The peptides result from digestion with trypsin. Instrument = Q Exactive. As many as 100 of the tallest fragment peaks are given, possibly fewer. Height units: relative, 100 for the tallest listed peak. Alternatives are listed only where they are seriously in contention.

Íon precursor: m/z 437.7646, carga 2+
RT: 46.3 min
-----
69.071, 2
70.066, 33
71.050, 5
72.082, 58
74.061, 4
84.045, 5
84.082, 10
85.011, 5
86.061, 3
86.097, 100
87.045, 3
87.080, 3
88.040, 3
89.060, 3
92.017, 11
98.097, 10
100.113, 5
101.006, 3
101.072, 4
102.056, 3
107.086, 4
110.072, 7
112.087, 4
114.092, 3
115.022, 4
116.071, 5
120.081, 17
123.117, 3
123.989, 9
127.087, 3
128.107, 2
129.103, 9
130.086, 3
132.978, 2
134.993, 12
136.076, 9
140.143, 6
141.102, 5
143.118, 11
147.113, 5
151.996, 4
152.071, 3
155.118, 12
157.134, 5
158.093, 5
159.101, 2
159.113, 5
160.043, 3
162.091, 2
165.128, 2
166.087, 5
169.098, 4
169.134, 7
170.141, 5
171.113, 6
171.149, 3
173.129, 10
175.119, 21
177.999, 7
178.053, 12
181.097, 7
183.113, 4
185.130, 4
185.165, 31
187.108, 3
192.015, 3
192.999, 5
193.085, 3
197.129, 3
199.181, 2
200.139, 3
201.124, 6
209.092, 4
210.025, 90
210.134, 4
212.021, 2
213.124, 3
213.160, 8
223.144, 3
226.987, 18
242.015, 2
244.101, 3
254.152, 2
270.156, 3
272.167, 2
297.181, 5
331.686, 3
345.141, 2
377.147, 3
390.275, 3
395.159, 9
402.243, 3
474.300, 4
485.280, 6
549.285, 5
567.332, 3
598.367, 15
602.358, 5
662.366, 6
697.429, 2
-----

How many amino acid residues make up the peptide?
7 residues.

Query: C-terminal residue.
Arginine, i.e. R.

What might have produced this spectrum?
LVIM[Oxidation]NLR
Estimated confidence: probable

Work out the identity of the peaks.
72.082 -> imm V, 86.097 -> imm L/I, 112.087 -> imm R-NH3, 158.093 -> y1-NH3+, 175.119 -> y1+, 185.165 -> a2+, 213.160 -> b2+, 331.686 -> y5++, 402.243 -> y3+, 485.280 -> y4-CH4SO+, 549.285 -> y4+, 598.367 -> y5-CH4SO+, 662.366 -> y5+

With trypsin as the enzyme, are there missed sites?
None present.

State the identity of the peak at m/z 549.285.
m/z 549.285: y4+, the last 4 residues (MNLR), charge 1+.